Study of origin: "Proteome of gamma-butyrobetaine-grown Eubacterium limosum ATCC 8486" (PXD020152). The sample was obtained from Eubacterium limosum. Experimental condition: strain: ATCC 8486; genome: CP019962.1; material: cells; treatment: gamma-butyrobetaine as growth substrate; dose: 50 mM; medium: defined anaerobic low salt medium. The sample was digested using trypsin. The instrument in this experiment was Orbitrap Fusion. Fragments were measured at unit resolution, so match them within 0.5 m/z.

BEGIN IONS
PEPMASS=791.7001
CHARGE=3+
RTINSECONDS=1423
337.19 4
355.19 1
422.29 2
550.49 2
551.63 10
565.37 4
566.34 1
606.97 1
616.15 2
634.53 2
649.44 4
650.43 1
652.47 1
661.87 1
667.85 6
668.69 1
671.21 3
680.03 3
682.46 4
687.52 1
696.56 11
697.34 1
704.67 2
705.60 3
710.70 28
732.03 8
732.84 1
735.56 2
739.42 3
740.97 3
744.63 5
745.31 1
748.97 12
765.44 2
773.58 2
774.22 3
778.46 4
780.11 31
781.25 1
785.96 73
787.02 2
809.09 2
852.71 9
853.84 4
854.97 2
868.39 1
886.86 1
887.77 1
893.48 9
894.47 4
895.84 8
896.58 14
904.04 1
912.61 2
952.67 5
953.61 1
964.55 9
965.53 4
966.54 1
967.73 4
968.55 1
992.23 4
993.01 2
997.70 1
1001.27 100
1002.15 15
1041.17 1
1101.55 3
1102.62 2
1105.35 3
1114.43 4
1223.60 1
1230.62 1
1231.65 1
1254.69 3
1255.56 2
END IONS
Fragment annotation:
mz,ion
422.29,y4
550.49,y5
551.63,y10++
565.37,b5-H2O
566.34,b5-H2O isotope
616.15,y11++
649.44,y6
650.43,y6 isotope
680.03,y12++
696.56,b12-H2O++
705.60,b12++
710.70,y19+++
732.03,b13-H2O++
739.42,b7-H2O
740.97,b13++
744.63,y13++
748.97,y20+++
778.46,y7
785.96,precursor-H2O+++
852.71,y15++
893.48,y8
894.47,y8 isotope
952.67,y17++
964.55,y9
965.53,y9 isotope
1001.27,y18++
1101.55,y10
1102.62,y10 isotope
1254.69,b11-H2O
1255.56,b11-H2O isotope
Interpretation: EDKPLSSEEQEHADEVQFGAK 0.99
Molecular formula: C100H153N27O40; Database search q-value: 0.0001; Protein: Uncharacterized protein (B2M23_10700, A0AAC9QU55); Protein positions: 48-68; Measured neutral mass: 2372.078 Da; Residues whose order the peaks leave open: L5-S6, S7-E8, F18-K21